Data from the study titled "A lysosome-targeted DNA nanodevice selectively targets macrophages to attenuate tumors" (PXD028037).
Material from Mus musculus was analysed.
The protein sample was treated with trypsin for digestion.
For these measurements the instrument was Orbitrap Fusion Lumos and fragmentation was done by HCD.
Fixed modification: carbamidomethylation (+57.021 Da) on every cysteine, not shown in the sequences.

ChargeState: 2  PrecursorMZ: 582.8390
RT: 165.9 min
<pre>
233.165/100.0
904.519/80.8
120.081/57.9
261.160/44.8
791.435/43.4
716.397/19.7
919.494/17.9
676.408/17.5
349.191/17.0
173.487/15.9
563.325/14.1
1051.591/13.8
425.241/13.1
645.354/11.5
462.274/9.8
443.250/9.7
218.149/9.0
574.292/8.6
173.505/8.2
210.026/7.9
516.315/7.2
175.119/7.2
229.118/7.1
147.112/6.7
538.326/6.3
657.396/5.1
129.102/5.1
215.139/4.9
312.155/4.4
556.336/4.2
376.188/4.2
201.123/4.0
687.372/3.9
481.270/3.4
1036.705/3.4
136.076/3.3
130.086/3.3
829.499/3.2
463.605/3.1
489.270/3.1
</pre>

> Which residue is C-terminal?
K, lysine.

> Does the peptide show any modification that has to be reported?
No, nothing to report.

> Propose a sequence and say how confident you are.
LFLDITLMAK
Estimated probability: 99%

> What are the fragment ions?
147.112: y1, 218.149: y2, 349.191: y3, 462.274: y4, 563.325: y5, 676.408: y6, 791.435: y7, 904.519: y8, 1051.591: y9, 261.160: b2, 489.270: b4, 129.102: y1-H2O, 130.086: y1-NH3, 201.123: y2-NH3, 233.165: a2, 215.139: internal-IT, 229.118: internal-LD, 376.188: internal-FLD, 443.250: internal-LDIT, 120.081: imm. F